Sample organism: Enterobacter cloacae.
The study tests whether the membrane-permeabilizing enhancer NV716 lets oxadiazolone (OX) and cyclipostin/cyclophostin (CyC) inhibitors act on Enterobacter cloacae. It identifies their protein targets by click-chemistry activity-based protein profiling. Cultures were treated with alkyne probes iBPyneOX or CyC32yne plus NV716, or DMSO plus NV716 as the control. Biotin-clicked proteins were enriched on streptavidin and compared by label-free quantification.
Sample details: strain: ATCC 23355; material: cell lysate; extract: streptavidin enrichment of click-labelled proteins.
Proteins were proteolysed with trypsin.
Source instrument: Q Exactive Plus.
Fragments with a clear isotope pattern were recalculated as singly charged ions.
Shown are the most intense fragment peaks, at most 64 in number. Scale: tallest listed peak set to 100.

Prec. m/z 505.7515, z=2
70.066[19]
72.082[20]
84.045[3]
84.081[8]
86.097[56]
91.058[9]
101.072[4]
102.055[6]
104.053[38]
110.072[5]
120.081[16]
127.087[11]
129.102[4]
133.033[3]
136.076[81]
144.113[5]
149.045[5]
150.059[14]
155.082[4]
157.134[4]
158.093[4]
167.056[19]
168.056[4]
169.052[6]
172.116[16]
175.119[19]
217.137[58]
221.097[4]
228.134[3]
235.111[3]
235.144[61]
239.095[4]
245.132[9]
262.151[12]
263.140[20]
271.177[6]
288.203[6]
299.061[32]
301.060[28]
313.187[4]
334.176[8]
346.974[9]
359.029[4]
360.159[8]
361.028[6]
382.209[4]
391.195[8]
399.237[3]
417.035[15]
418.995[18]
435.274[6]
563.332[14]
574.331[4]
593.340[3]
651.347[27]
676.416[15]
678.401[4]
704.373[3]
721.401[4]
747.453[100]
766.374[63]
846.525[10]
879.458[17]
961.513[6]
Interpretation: MLDFLESR
Match confidence: 99%
PTMs: none; Precursor mass error: -1.8 ppm; Intensity explained: 35%; Cleavages seen: 6 of 7; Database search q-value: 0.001
Assignments: 175.119 is y_1, 262.151 is y_2, 391.195 is y_3, 651.347 is y_5, 766.374 is y_6, 879.458 is y_7, 245.132 is b_2, 360.159 is b_3, 158.093 is y_1-NH3, 217.137 is a_2, 84.045 is immonium E-H2O, 86.097 is immonium L/I, 102.055 is immonium E, 104.053 is immonium M, 120.081 is immonium F